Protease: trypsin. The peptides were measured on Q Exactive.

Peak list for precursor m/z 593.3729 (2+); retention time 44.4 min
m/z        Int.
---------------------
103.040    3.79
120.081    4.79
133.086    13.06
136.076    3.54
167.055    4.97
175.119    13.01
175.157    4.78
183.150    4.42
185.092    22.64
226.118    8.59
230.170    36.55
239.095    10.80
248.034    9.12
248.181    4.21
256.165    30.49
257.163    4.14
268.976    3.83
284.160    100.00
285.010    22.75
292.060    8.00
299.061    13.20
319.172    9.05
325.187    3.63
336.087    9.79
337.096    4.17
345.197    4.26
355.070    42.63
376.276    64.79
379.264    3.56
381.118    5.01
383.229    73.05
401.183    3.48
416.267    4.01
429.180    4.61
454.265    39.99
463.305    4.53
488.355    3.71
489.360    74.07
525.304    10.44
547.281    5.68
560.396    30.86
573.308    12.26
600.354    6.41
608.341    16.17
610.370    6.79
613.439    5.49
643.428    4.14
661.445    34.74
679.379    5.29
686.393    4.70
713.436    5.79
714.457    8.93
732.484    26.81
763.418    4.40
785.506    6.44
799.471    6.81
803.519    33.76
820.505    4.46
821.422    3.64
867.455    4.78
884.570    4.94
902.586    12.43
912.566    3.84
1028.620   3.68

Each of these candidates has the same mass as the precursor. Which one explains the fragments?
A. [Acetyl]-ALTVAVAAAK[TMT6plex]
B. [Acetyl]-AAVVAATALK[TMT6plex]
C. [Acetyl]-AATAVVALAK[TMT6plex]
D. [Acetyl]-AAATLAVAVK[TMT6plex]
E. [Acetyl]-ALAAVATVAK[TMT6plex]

Candidate B. Count of matched b and y ions: 1 for A, 12 for B, 3 for C, 2 for D and 1 for E.

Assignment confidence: 0.99
Assignments: b2 at 185.092, tag ion at 230.170, a3 at 256.165, b3 at 284.160, y1 at 376.276, b4 at 383.229, b5 at 454.265, y2 at 489.360, b6 at 525.304, y3 at 560.396, b7-H2O at 608.341, y4-H2O at 643.428, y4 at 661.445, b8-H2O at 679.379, y5 at 732.484, y6-H2O at 785.506, y6 at 803.519, y7-H2O at 884.570, y7 at 902.586